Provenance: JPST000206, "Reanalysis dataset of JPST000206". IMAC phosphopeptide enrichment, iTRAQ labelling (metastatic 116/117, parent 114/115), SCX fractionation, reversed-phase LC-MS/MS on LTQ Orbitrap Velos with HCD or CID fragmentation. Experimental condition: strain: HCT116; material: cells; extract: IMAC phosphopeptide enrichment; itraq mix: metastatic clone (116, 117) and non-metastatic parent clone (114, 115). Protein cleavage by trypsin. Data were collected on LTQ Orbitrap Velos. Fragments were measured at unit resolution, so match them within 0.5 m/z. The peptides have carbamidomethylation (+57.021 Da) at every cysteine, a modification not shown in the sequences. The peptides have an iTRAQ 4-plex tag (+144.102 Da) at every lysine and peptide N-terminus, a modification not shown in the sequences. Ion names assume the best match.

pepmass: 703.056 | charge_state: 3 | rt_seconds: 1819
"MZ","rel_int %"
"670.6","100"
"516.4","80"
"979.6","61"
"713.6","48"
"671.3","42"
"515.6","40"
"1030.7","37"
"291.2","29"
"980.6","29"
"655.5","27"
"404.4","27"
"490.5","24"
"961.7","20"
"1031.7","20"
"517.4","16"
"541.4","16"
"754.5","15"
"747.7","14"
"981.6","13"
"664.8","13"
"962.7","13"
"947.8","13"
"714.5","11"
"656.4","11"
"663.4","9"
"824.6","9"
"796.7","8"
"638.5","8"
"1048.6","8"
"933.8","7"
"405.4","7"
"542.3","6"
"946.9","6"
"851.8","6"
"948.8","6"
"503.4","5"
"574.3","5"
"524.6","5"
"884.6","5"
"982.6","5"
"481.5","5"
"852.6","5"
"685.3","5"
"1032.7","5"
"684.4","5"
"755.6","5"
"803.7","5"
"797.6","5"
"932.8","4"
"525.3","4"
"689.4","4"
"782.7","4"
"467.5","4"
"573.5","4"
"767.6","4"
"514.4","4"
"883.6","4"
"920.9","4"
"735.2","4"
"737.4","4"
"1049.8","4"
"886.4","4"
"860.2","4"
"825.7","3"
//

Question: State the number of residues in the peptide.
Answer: It has 15 residues.

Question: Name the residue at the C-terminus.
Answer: K, that is, lysine.

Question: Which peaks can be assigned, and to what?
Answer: 291.2 (y1), 404.4 (y2), 541.4 (y3), 655.5 (y4), 754.5 (y5), 979.6 (y7), 490.5 (y7++), 671.3 (y10++), 796.7 (y13++), 516.4 (b2), 767.6 (b5), 824.6 (b6), 961.7 (b7), 638.5 (y4-NH3), 1048.6 (y8-H3PO4), 883.6 (y14-H3PO4++), 1030.7 (b8-H3PO4), 515.6 (b8-H3PO4++), 735.2 (b12-H3PO4++), 803.7 (b13-H3PO4++), 860.2 (b14-H3PO4++), 747.7 (y13-H3PO4++ or y12++), 670.6 (prec-H3PO4+++), 405.4 (y2 iso1), 517.4 (b2 iso1), 542.3 (y3 iso1), 656.4 (y4 iso1), 755.6 (y5 iso1), 825.7 (b6 iso1), 962.7 (b7 iso1), 980.6 (y7 iso1), 1031.7 (b8-H3PO4 iso1), 1049.8 (y8-H3PO4 iso1)

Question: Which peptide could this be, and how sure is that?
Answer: VKPPGGHS[+79.9663]PQVNHLK
Certainty: confident